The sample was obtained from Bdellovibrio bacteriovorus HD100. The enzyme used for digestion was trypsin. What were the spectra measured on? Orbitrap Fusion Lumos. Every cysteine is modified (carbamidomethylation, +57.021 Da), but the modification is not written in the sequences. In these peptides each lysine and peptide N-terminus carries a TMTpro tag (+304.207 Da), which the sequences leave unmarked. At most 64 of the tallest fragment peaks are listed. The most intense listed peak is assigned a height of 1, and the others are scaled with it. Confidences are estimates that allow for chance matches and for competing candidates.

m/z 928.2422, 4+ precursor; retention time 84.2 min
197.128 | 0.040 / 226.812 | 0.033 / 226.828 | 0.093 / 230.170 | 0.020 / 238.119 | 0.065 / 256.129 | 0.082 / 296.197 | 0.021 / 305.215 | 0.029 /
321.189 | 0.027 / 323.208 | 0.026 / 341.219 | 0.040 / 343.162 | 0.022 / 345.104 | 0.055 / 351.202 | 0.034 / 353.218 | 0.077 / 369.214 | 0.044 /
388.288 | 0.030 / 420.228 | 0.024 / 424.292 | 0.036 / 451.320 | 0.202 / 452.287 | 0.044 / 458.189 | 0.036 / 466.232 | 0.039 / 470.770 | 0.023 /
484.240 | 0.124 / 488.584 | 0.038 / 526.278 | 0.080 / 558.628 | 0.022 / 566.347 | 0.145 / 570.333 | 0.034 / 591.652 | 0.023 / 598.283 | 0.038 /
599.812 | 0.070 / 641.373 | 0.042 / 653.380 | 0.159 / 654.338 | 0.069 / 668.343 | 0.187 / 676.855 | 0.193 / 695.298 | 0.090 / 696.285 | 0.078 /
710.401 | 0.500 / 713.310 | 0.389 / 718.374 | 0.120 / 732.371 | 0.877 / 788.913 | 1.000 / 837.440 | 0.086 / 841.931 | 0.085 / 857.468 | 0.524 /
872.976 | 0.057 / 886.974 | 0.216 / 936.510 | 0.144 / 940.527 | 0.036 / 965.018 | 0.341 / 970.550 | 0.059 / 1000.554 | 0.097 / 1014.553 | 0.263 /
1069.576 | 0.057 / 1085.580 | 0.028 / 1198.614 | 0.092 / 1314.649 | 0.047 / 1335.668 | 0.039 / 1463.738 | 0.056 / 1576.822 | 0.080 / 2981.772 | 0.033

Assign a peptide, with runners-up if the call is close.
GAHALWEEHQIPVVGVPGTIDNDIFGSDK
ID confidence: confident

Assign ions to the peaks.
451.320 is y1; 566.347 is y2; 653.380 is y3; 710.401 is y4; 857.468 is y5; 970.550 is y6; 1085.580 is y7; 1314.649 is y9; 841.931 is y13^2; 570.333 is b3; 641.373 is b4; 321.189 is b4^2; 940.527 is b6; 470.770 is b6^2; 1069.576 is b7; 1198.614 is b8; 599.812 is b8^2; 1335.668 is b9; 668.343 is b9^2; 1463.738 is b10; 732.371 is b10^2; 488.584 is b10^3; 1576.822 is b11; 788.913 is b11^2; 526.278 is b11^3; 837.440 is b12^2; 558.628 is b12^3; 886.974 is b13^2; 591.652 is b13^3; 936.510 is b14^2; 965.018 is b15^2; 1014.553 is b16^2; 420.228 is y5-H2O^2; 197.128 is internal-PV; 238.119 is internal-PGT-H2O; 256.129 is internal-PGT; 296.197 is internal-PVV; 343.162 is internal-IDN; 345.104 is internal-DND; 353.218 is internal-PVVG; 369.214 is internal-PGTI; 452.287 is internal-PVVGV; 458.189 is internal-IDND; 484.240 is internal-PGTID; 598.283 is internal-PGTIDN; 305.215 is cleaved tag

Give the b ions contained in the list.
b3, b4, b6, b7, b8, b9, b10, b11, b12, b13, b14, b15 and b16.